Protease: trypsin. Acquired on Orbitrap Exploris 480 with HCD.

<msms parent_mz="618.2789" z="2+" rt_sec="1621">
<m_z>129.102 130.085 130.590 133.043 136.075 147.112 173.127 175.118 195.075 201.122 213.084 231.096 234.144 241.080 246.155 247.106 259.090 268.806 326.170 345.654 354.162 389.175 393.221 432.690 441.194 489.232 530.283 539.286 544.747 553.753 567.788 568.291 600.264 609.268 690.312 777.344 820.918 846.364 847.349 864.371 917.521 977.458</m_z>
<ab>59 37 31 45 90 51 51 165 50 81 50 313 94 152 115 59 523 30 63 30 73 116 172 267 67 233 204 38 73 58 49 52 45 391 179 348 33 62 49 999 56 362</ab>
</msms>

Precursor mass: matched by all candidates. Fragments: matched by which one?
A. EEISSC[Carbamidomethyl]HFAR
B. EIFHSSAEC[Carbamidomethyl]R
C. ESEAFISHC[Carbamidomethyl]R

Choice A, EEISSC[Carbamidomethyl]HFAR. b and y ion matches: 13 for A, 3 for B and 2 for C.

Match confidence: high
Peak assignments: y1 +R 175.118, y2 +A 246.155, y3 +F 393.221, y4 +H 530.283, y5 +C[Carbamidomethyl] 690.312, y6 +S 777.344, y6++ 389.175, y7 +S 864.371, y7++ 432.690, y8 +I 977.458, y8++ 489.232, y9++ +E 553.753, b2 +EE 259.090, y7-H2O 846.364, y7-NH3 847.349, y9-H2O++ 544.747, b2-H2O 241.080, b3-H2O 354.162, b4-H2O 441.194, a2 231.096, precursor-H2O++ 609.268, int IS-CO 173.127, int IS 201.122, imm(C(cam)) 133.043